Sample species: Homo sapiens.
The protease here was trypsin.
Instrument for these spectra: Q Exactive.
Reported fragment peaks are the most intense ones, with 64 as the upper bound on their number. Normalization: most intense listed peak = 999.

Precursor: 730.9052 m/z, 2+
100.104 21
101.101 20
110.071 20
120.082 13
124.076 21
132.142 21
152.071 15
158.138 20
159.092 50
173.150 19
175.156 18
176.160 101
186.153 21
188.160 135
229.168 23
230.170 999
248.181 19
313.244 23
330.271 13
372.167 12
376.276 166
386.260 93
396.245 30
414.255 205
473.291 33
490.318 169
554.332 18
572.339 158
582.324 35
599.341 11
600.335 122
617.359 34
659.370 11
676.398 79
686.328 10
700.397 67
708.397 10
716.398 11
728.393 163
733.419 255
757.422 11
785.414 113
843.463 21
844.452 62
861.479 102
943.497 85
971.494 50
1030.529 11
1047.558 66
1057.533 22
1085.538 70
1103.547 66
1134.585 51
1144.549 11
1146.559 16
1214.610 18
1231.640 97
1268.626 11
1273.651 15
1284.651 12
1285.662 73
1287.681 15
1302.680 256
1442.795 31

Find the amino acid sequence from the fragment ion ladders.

Converting the precursor at m/z 730.9052 (2+) to neutral mass gives 1459.796 Da.

y ladder, starting at 19.018 for water plus a proton, read from the C-terminus:
y1 376.276: +357.258 = K(+229.16)
y2 490.318: +114.042 = N
y3 676.398: +186.080 = W
y4 733.419: +57.021 = G
y5 861.479: +128.060 = Q
y6 1047.558: +186.079 = W
y7 1134.585: +87.027 = S
Delta mass, final y ion to intact peptide (MH+): 326.22 = P with the terminal +229.16

b series from the N-terminal end, starting value H+ (1.007):
b2 414.255: +413.248 = a mass that would fit P + S, after taking off the terminal +229.16
b3 600.335: +186.080 = W
b4 728.393: +128.058 = Q
b5 785.414: +57.021 = G
b6 971.494: +186.080 = W
b7 1085.538: +114.044 = N
Subtracting water and the last b ion from MH+: 357.25 = K(+229.16)

The peptide that matches is (+229.16)-PSWQGWNK(+229.16), with a calculated mass of 1459.798 Da.

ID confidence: firm
Peak identities: 376.276 y1 | 490.318 y2 | 676.398 y3 | 733.419 y4 | 861.479 y5 | 1047.558 y6 | 1134.585 y7 | 414.255 b2 | 600.335 b3 | 728.393 b4 | 785.414 b5 | 971.494 b6 | 1085.538 b7 | 473.291 y2-NH3 | 659.370 y3-NH3 | 716.398 y4-NH3 | 844.452 y5-NH3 | 1030.529 y6-NH3 | 396.245 b2-H2O | 582.324 b3-H2O | 386.260 a2 | 572.339 a3 | 700.397 a4 | 757.422 a5 | 943.497 a6 | 372.167 int. WQG | 159.092 immonium W | 230.170 tag ion